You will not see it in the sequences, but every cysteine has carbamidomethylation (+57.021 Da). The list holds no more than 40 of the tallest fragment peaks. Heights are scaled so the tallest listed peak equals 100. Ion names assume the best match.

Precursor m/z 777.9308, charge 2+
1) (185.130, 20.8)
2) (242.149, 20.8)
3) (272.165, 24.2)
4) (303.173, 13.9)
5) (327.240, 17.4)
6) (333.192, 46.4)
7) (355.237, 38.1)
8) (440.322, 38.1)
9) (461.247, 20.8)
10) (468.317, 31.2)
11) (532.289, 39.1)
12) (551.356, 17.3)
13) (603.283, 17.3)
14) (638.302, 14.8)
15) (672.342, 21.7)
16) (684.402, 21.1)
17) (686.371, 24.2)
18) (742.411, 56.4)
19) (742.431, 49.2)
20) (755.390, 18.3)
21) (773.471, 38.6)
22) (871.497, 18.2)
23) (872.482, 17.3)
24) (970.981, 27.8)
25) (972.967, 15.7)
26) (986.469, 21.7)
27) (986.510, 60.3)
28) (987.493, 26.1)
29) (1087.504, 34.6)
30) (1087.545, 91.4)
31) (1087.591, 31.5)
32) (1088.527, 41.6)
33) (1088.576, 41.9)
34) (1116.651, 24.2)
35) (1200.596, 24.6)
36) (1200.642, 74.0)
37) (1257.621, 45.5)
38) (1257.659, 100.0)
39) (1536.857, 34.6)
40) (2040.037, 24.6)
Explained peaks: 333.192 [y2], 461.247 [y3], 532.289 [y4], 742.431 [y6], 986.510 [y8], 1087.545 [y9], 1200.642 [y10], 1257.659 [y11], 185.130 [b2], 355.237 [b4], 468.317 [b5], 684.402 [b7], 551.356 [b6-H2O], 327.240 [a4]
Proposed peptide: LALGLTDEPIAQWK (0.99)
Mods: none
Elemental formula: C72H115N17O21
Error: +1.1 ppm
Measured neutral mass: 1553.847 Da
Order not shown by the fragments: L1-A2, P9-I10, W13-K14

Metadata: Species of origin: Fasciola hepatica. Sample conditions: material: extracellular vesicles from excretory-secretory products; time: adult stage, 5 h culture; extract: gravity flow dialysis isolation. Digestion of the proteins employed trypsin.